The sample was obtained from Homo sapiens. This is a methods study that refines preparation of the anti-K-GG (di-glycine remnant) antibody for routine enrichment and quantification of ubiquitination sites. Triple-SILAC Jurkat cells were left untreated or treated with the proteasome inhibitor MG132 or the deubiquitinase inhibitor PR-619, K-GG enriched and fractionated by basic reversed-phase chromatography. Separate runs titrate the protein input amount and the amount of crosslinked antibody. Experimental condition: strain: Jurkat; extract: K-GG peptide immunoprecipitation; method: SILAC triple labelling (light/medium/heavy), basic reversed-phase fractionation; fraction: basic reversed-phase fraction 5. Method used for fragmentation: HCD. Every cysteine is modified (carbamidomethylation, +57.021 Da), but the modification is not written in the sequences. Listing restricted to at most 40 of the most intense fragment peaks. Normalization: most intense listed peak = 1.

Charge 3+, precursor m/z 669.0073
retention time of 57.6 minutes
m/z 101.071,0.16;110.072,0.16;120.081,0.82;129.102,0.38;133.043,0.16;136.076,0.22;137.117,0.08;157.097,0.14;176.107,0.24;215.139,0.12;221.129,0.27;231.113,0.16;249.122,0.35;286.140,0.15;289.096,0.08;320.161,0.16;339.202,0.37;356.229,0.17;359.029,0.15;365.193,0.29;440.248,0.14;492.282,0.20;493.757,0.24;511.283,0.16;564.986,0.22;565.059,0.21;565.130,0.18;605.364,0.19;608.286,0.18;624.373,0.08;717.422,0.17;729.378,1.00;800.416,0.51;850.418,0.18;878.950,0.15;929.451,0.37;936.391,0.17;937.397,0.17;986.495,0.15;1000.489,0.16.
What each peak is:
* 101.071 = immonium Q
* 120.081 = immonium F
* 129.102 = y1-18
* 133.043 = immonium C(cam)
* 365.193 = y6^2+
* 717.422 = b6
* 729.378 = y6
* 800.416 = y7
* 929.451 = y8
* 1000.489 = y9
Putative peptide: [Carbamyl]-AFTLKLCQAEAPVQEEK
Conf.: high
Competing matches: none found
Mods: carbamylation on the N-terminus
Formula: C87H141N23O29S
Monoisotopic mass: 2003.9986 Da
Precursor mass error: +0.7 ppm
Share of listed intensity explained: 42%
Protein's organism: Homo sapiens
Observed mass: 2004.000 Da
Residues the ladder does not order: A1-L6, C7-Q8, P12-K17